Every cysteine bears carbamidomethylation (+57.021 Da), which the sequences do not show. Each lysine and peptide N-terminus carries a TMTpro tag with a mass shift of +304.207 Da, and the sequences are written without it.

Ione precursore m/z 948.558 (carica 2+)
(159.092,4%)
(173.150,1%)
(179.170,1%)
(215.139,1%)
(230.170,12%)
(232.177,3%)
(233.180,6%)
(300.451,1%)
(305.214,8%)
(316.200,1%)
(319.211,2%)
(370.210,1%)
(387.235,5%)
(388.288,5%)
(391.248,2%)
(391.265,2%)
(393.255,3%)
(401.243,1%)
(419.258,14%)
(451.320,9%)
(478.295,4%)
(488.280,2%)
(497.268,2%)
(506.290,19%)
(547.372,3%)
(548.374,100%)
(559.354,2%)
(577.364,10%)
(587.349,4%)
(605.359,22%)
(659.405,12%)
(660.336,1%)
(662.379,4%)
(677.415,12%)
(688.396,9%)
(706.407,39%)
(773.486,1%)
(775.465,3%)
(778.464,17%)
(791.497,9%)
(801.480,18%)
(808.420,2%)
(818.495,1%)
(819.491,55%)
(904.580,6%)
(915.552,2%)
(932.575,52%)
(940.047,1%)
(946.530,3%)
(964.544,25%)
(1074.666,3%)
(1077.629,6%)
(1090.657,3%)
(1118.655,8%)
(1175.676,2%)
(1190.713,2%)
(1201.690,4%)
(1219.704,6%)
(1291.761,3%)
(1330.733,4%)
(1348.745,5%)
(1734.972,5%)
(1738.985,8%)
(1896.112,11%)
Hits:
* NSVTLIWTEPK [very strong]
Calculated monoisotopic mass: 1895.1013 Da
Share of listed intensity explained: 86%
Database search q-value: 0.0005
Source protein: Titin (TTN, Q8WZ42)
Protein's organism: Homo sapiens
Labelled peaks:
ion	m/z
immonium W	159.092
internal-TL	215.139
tag ion	305.214
a1	391.265
internal-SVTL	401.243
b1	419.258
y1	451.320
a2	478.295
b2-H2O	488.280
b2	506.290
y2	548.374
a3	577.364
b3-H2O	587.349
b3	605.359
y3-H2O	659.405
y3	677.415
b4-H2O	688.396
b4	706.407
y4	778.464
a5	791.497
b5-H2O	801.480
b5	819.491
a6	904.580
b6-NH3	915.552
b6	932.575
precursor-NH3²⁺	940.047
y5-H2O	946.530
y5	964.544
y6	1077.629
a7	1090.657
b7	1118.655
y7	1190.713
b8-H2O	1201.690
b8	1219.704
y8	1291.761
b9-H2O	1330.733
b9	1348.745
precursor	1896.112

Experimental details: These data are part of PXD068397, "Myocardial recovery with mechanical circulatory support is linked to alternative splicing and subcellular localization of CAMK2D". The sample comes from Homo sapiens. Digested with trypsin. The data come from Q Exactive HF-X. Fragments with a clear isotope pattern were recalculated as singly charged ions.